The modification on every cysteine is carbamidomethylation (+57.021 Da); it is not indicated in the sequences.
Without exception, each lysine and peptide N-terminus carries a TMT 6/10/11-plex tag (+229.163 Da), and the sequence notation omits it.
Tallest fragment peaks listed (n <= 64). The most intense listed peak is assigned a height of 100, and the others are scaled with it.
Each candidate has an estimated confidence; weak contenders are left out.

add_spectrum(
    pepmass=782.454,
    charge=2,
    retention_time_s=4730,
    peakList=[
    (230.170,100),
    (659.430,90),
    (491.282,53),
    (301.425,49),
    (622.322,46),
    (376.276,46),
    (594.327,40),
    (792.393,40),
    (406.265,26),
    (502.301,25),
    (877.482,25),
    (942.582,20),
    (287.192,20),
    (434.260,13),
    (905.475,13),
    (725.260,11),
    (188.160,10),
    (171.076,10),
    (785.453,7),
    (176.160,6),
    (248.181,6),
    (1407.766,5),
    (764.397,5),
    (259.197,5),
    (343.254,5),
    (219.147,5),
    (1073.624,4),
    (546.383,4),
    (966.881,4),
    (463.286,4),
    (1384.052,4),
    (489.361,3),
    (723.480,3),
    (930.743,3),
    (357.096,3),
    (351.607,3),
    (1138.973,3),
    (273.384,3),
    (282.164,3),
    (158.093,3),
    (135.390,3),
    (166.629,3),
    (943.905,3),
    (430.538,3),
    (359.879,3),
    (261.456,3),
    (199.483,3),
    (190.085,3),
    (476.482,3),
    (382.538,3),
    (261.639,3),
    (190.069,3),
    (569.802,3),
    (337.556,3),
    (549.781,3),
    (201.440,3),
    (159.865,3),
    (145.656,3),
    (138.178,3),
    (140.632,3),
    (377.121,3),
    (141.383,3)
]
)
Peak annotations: 376.28 = y_1 +K, 489.36 = y_2 +L, 546.38 = y_3 +G, 659.43 = y_4 +P[Oxidation], 942.58 = y_7 +P[Oxidation]GL, 1073.62 = y_8 +M, 287.19 = b_1 +G, 434.26 = b_2 +F, 491.28 = b_3 +G, 622.32 = b_4 +M, 792.39 = b_6 +P[Oxidation]G, 905.48 = b_7 +L, 259.20 = a_1, 406.27 = a_2, 463.29 = a_3, 594.33 = a_4, 764.40 = a_6, 877.48 = a_7, 171.08 = internal P[Oxidation]G, 230.17 = cleaved tag
Proposed sequence: GFGMP[Oxidation]GLP[Oxidation]GLK
Estimated probability: 0.75
Precursor neutral mass: 1562.893 Da

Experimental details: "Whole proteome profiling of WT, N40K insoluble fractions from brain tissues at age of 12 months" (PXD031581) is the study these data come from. The analysed material came from Mus musculus. Proteolytic enzyme: trypsin. Measured on Q Exactive HF (HCD).